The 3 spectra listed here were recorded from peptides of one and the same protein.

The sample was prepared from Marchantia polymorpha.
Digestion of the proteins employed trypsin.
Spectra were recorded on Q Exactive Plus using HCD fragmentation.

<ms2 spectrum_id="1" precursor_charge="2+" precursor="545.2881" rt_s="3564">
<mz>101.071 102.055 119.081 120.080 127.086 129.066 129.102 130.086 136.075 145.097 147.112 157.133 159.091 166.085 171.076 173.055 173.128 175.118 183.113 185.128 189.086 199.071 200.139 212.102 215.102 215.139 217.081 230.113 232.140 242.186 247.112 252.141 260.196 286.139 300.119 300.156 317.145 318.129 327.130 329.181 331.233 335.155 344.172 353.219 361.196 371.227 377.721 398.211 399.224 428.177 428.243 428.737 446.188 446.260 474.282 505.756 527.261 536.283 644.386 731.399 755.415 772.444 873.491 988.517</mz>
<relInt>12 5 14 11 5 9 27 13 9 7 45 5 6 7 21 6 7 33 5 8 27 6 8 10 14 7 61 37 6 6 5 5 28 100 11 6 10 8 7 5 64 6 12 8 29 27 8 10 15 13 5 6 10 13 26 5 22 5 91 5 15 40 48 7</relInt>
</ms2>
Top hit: TDTQVAIWR (confident)
Peak annotations:
101.07 → immonium Q
157.13 → internal AI-CO
159.09 → immonium W
175.12 → y1+
185.13 → internal AI
189.09 → a2+
199.07 → b2-H2O+
212.10 → internal TQ-H2O
217.08 → b2+
230.11 → internal TQ
300.12 → b3-H2O+
318.13 → b3+
329.18 → internal TQV
344.17 → y2-NH3+
361.20 → y2+
428.18 → b4-H2O+
428.24 → y7-H2O++
428.74 → y7-NH3++
446.19 → b4+
474.28 → y3+
536.28 → precursor-H2O++
644.39 → y5+
755.42 → y6-NH3+
772.44 → y6+
873.49 → y7+
988.52 → y8+

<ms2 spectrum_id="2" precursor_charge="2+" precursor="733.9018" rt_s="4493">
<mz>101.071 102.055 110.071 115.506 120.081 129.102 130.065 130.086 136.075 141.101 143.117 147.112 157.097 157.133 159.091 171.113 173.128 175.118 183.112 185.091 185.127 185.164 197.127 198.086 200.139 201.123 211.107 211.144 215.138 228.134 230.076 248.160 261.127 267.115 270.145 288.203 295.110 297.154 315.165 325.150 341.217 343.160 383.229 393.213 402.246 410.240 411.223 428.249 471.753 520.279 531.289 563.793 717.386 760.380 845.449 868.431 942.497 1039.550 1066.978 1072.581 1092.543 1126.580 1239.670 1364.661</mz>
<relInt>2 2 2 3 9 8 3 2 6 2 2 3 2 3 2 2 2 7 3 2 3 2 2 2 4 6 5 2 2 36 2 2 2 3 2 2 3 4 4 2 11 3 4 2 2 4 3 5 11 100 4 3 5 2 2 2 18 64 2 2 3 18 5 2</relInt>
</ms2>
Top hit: LNLSPPQSVENLR (confident)
Peak annotations:
101.07 → immonium Q
102.06 → immonium E
157.10 → internal SP-CO
173.13 → internal LS-CO
175.12 → y1+
183.11 → internal LS-H2O
185.09 → internal SP
200.14 → a2+
201.12 → internal LS
211.11 → b2-NH3+
228.13 → b2+
288.20 → y2+
297.15 → internal NLS-H2O
315.17 → internal NLS
325.15 → internal VEN-H2O
341.22 → b3+
343.16 → internal VEN
402.25 → y3+
410.24 → b4-H2O+
411.22 → b4-NH3+
428.25 → b4+
471.75 → y8++
520.28 → y9++
531.29 → y4+
563.79 → y10++
717.39 → y6+
845.45 → y7+
942.50 → y8+
1039.55 → y9+
1126.58 → y10+
1239.67 → y11+

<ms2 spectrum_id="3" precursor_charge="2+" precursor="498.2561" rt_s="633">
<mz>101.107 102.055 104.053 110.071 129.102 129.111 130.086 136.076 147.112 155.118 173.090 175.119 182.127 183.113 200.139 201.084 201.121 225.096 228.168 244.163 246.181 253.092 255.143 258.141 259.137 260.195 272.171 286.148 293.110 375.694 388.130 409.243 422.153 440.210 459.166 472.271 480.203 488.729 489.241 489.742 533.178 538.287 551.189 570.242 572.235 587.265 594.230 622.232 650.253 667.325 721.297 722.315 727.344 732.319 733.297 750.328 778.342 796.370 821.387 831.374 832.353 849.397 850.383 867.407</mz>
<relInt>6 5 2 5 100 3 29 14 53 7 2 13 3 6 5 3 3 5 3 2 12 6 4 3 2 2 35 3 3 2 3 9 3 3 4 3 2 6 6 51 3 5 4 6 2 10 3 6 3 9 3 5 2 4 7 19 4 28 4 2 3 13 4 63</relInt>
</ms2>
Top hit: KAEEEYVK (confident)
Peak annotations:
101.11 → a1+
102.06 → immonium E
129.10 → y1-H2O+
130.09 → y1-NH3+
136.08 → immonium Y
147.11 → y1+
173.09 → internal AE-CO
182.13 → b2-H2O+
183.11 → b2-NH3+
200.14 → b2+
201.08 → internal AE
228.17 → y2-H2O+
246.18 → y2+
293.11 → internal EY
409.24 → y3+
422.15 → internal EEY
440.21 → b4-H2O+
489.74 → precursor-NH3++
538.29 → y4+
570.24 → b5-NH3+
587.27 → b5+
667.33 → y5+
732.32 → b6-H2O+
733.30 → b6-NH3+
750.33 → b6+
796.37 → y6+
849.40 → b7+
850.38 → y7-NH3+
867.41 → y7+

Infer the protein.
C2 domain-containing protein (AXG93_1783s1160, A0A176VCT9).

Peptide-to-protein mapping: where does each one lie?
KAEEEYVK (444-451), LNLSPPQSVENLR (486-498), TDTQVAIWR (602-610).

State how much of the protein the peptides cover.
The peptides include 30 of the 945 residues of the protein (3%).